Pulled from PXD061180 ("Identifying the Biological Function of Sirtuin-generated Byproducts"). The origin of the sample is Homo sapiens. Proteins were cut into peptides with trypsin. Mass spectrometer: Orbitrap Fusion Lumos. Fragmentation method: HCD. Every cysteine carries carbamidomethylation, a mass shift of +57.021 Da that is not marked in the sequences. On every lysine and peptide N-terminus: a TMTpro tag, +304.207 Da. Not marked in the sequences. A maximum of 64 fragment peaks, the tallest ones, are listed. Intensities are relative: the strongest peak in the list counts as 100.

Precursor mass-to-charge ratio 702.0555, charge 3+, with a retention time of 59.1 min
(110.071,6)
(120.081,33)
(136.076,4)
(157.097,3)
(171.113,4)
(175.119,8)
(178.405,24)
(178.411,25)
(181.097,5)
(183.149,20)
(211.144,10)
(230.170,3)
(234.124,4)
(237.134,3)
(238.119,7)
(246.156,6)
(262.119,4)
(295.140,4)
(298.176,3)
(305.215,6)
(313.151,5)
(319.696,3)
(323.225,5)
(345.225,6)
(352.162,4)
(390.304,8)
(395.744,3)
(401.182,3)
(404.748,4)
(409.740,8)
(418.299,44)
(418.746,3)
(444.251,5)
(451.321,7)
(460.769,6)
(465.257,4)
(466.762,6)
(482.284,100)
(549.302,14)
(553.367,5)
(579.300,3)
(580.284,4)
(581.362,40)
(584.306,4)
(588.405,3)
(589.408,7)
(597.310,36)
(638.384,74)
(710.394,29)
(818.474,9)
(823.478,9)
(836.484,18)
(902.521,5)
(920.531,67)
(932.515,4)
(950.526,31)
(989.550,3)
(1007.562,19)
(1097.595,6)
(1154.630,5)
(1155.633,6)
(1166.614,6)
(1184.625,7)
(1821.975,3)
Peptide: LYGPTNFSPIIN[Deamidated]HVAR
ID confidence: very high, 99%
Mods: deamidation on N12 | Error: +0.4 ppm | Explained intensity: 81% | Bonds covered: 14 of 15 | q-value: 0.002 | Protein's organism: Homo sapiens | Order not shown by the fragments: P4-T5
Peak assignments: immonium H = 110.07; immonium F = 120.08; immonium Y = 136.08; internal VA = 171.11; y1 = 175.12; internal PI-CO = 183.15; internal PI = 211.14; internal NF-CO = 234.12; internal HV = 237.13; y2 = 246.16; internal NF = 262.12; internal PTN-H2O = 295.14; internal SPI = 298.18; tag ion = 305.22; internal PTN = 313.15; y3 = 345.23; internal N[Deamidated]HV = 352.16; a1 = 390.30; b1 = 418.30; y8(2+) = 460.77; y4-NH3 = 465.26; y4 = 482.28; a2 = 553.37; y5-NH3 = 580.28; b2 = 581.36; y5 = 597.31; b3 = 638.38; y6 = 710.39; b5-H2O = 818.47; y7 = 823.48; b5 = 836.48; y8 = 920.53; b6-H2O = 932.52; b6 = 950.53; y9-H2O = 989.55; y9 = 1007.56; b7 = 1097.60; y10 = 1154.63; y10 M+1 = 1155.63; b8-H2O = 1166.61; b8 = 1184.63